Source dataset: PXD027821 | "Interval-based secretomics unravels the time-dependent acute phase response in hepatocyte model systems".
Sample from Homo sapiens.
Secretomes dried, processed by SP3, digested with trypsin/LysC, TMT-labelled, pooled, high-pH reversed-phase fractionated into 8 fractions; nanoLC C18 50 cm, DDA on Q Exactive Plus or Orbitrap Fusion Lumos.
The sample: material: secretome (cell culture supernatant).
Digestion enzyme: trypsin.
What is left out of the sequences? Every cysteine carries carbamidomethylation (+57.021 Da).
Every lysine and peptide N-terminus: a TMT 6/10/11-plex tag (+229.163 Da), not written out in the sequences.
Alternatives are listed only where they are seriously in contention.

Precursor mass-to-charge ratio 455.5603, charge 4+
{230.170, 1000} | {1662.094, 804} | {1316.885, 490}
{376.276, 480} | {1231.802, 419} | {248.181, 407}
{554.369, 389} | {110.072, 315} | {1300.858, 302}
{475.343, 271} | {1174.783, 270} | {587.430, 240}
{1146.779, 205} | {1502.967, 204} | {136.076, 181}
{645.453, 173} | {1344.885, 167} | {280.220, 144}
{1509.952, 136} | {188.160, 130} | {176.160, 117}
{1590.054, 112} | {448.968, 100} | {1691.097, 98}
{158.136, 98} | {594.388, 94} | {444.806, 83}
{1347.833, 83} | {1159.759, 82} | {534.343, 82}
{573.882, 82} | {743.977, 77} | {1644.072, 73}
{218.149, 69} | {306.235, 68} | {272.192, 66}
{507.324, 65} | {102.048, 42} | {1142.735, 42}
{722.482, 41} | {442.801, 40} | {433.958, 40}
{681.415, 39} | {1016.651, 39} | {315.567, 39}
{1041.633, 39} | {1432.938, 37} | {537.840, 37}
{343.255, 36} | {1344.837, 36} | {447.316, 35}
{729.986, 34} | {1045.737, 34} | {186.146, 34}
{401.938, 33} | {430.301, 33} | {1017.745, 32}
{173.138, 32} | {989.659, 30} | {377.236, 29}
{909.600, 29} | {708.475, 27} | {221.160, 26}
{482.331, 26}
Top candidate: KKTEGLVK
Confidence: 99%
Formula: C72[13C]16H155N15[15N]4O20 | Theoretical neutral mass: 1818.2114 Da | Share of listed intensity explained: 43% | Bond coverage: 7 of 7 | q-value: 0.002 | Protein's organism: Homo sapiens | Residues the ladder does not order: none
Ions assigned: 230.17 [intact tag]; 315.57 [b2+++]; 376.28 [y1]; 448.97 [b6+++]; 475.34 [y2]; 587.43 [b1]; 645.45 [y4]; 722.48 [b7++]; 1017.75 [a3]; 1045.74 [b3]; 1146.78 [a4]; 1174.78 [b4]; 1231.80 [b5]; 1316.89 [a6]; 1344.89 [b6]